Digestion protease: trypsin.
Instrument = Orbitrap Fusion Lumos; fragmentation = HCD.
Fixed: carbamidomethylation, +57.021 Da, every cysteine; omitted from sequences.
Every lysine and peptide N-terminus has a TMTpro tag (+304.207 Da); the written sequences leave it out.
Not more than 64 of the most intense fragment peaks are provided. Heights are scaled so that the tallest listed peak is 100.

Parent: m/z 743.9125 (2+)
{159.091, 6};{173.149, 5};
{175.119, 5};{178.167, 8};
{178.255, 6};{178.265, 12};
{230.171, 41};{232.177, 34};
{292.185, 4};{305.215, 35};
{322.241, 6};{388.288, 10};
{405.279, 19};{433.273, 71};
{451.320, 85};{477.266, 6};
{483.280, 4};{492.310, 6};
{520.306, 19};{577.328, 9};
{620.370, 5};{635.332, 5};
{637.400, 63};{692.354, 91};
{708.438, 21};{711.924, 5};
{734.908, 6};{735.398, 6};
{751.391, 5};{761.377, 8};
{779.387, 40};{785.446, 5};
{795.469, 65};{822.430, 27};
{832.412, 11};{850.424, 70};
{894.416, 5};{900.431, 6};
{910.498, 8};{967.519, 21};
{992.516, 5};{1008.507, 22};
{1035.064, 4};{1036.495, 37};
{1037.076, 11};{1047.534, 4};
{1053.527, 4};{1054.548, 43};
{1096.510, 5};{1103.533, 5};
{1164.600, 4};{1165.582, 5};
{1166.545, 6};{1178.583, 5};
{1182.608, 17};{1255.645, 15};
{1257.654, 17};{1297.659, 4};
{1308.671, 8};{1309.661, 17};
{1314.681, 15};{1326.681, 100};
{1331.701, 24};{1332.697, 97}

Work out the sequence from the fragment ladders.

The uncharged mass of the precursor at m/z 743.9125 (2+) is 1485.810 Da.

y ions, from the C-terminus, starting at water plus a proton (19.018):
y1 451.320: +432.302 = K(+304.21)
y2 637.400: +186.080 = W
y3 708.438: +71.038 = A
y4 795.469: +87.031 = S
y5 910.498: +115.029 = D
y6 967.519: +57.021 = G
y7 1054.548: +87.029 = S
Remaining mass between the last y ion and MH+: 432.27 = Q with the terminal +304.21

Stepping through the b ions from the N-terminus, beginning from a proton (1.007):
b1 433.273: +432.266 = Q with the terminal +304.21
b2 520.306: +87.033 = S
b3 577.328: +57.022 = G
b4 692.354: +115.026 = D
b5 779.387: +87.033 = S
b6 850.424: +71.037 = A
b7 1036.495: +186.071 = W
Last b ion to whole peptide (MH+, less water): 432.31 = K(+304.21)

The match is QSGDSAWK (calculated mass 1485.807 Da).

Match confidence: very high, 99%
Peaks accounted for: y1 = 451.320 | y2 = 637.400 | y3 = 708.438 | y4 = 795.469 | y5 = 910.498 | y6 = 967.519 | y7 = 1054.548 | b1 = 433.273 | b2 = 520.306 | b3 = 577.328 | b4 = 692.354 | b5 = 779.387 | b6 = 850.424 | b7 = 1036.495 | y2-NH3 = 620.370 | b5-H2O = 761.377 | b6-H2O = 832.412 | a1 = 405.279 | a2 = 492.310 | a5 = 751.391 | a6 = 822.430 | a7 = 1008.507 | p-H2O(2+) = 734.908 | p-NH3(2+) = 735.398 | W immonium = 159.091 | intact tag = 305.215